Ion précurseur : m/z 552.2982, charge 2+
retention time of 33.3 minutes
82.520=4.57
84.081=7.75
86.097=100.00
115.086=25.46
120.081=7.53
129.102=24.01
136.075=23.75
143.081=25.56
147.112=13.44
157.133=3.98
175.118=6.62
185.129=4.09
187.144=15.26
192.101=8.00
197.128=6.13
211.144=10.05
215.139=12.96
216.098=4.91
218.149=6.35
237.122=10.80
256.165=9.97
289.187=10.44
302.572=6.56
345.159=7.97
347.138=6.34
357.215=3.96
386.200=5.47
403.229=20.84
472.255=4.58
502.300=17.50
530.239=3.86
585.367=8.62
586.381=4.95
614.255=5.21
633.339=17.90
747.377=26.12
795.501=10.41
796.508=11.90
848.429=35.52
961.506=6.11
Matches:
1. AALTNMVNAAK (confidence 0.99)
Formula: C46H82N14O15S | Monoisotopic mass: 1102.5805 Da | Backbone bonds with an ion: 9 of 10 | From protein: 5-methyltetrahydropteroyltriglutamate--homocysteine S-methyltransferase (ASPBRDRAFT_31046, A0A1L9UI03) | Position in protein: 756-766 | Taxon: Aspergillus brasiliensis | Observed mass: 1102.582 Da | Order taken from the database: none
Interpreted peaks: 86.097: Imm-L/I, 848.429: y8, 747.377: y7, 143.081: b2, 115.086: a2, 129.102: y1-H2O, 403.229: y4, 633.339: y6, 502.300: y5, 187.144: int. LT-CO, 147.112: y1, 215.139: int. LT, 289.187: y3, 256.165: b3, 345.159: int. NMV, 84.081: Imm-K-NH3, 218.149: y2, 347.138: int. TNM, 197.128: int. LT-H2O, 961.506: y9, 386.200: y4-NH3, 216.098: int. TN, 472.255: y9-H2O^2, 185.129: int. AL, 157.133: int. AL-CO, 357.215: b4

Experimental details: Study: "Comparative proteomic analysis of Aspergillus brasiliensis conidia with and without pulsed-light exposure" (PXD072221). Sample origin: Aspergillus brasiliensis CBS 101740. Recorded for this sample: strain: CBS 101740; material: conidia; treatment: pulsed light; dose: 1.24 J/cm2. Digestion: trypsin. Run on Q Exactive HF.